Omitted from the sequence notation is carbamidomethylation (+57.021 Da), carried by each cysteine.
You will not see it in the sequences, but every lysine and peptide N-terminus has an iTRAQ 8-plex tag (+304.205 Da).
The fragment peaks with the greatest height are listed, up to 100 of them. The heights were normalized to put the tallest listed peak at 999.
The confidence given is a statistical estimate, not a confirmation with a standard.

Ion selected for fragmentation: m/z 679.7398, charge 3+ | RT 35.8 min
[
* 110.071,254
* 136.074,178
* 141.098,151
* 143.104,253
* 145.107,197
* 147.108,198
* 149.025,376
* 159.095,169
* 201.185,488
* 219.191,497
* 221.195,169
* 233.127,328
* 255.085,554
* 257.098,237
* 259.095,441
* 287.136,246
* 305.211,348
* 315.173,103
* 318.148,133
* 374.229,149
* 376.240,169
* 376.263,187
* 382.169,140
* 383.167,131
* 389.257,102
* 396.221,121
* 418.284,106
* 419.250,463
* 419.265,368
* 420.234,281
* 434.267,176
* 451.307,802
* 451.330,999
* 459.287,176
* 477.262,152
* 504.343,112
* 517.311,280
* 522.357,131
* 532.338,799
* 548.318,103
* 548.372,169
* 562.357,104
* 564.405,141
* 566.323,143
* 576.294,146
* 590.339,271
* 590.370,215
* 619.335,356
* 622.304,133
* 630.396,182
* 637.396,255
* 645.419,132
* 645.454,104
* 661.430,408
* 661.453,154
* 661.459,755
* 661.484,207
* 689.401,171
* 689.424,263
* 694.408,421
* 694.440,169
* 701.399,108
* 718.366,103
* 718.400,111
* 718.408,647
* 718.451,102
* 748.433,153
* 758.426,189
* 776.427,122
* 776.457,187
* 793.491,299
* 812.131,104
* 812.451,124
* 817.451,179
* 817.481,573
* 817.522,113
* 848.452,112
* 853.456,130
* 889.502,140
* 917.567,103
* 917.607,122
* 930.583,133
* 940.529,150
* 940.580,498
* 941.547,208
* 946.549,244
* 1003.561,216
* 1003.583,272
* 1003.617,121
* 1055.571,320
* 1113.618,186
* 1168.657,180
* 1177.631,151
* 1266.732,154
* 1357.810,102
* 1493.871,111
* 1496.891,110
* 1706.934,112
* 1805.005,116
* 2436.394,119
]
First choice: DGIVSLGGPYIPLK - very likely
Modifications: only the fixed ones
Chemical formula: C81[13C]14H157N21[15N]2O25
Monoisotopic mass: 2036.2131 Da
Error: -7.6 ppm
Explained intensity: 12%
Bond coverage: 9 of 13
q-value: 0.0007
Protein: Peroxidase (Ahy_A01g000803, A0A445AXI7)
Protein's organism: Arachis hypogaea
Measured neutral mass: 2036.198 Da
Peak assignments: cleaved tag 305.211; b1 420.234; b8 1003.583; b3 590.339; b4 689.424; b7 946.549; b5-18 758.426; b5 776.457; imm. Y 136.074; y3 661.453; b2 477.262; y2 564.405; a3 562.357

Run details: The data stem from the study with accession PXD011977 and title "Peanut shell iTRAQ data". Sample source (organism): Arachis hypogaea. Experimental condition: run type: fraction series; material: shell; extract: high-pH reversed-phase peptide fraction; itraq channels: mixed treatment conditions. The peptides come from proteins digested with trypsin. Instrument: TripleTOF 5600.